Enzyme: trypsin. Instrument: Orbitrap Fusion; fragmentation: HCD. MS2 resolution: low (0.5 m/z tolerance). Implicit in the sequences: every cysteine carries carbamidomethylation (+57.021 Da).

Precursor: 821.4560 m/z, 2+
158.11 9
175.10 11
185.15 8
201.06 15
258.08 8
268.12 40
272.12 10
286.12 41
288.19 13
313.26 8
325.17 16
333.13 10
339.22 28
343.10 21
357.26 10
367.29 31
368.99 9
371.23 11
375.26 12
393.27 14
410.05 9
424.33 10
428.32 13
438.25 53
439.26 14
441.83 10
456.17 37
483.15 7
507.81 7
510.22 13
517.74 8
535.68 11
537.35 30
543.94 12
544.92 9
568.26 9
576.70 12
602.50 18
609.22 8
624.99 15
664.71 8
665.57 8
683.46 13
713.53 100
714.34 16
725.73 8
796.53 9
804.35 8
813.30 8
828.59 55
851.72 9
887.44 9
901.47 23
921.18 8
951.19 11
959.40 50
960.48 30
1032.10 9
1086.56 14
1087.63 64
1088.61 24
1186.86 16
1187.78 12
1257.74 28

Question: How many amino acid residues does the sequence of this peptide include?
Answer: Residue count: 15.

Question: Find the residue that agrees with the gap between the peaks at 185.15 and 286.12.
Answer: With a residue mass of 101.05, threonine (T) matches the gap of 100.97.

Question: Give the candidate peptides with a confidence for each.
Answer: ALTVAVQMDPIQSIR (confidence 0.99)

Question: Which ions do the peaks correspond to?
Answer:
  175.10 y1
  288.19 y2
  375.26 y3
  713.53 y6
  828.59 y7
  959.40 y8
  1087.63 y9
  1186.86 y10
  1257.74 y11
  185.15 b2
  286.12 b3
  456.17 b5
  683.46 b7
  158.11 y1-NH3
  268.12 b3-H2O
  367.29 b4-H2O
  438.25 b5-H2O
  537.35 b6-H2O
  665.57 b7-H2O
  796.53 b8-H2O
  258.08 a3
  428.32 a5
  357.26 a4 or y3-H2O
  439.26 b5-H2O 13C
  714.34 y6 13C
  960.48 y8 13C
  1088.61 y9 13C
  1187.78 y10 13C

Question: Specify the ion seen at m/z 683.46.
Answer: At m/z 683.46: b7, corresponding to the first 7 residues (ALTVAVQ), charge 1+.

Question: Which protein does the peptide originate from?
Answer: Glutathione synthetase (gshB, A0AAX3WL19), residues 2 to 16.

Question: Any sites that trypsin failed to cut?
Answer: No missed sites.

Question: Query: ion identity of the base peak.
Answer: The identity of the m/z 713.53 peak is y6: the last 6 residues (PIQSIR), charge 1+.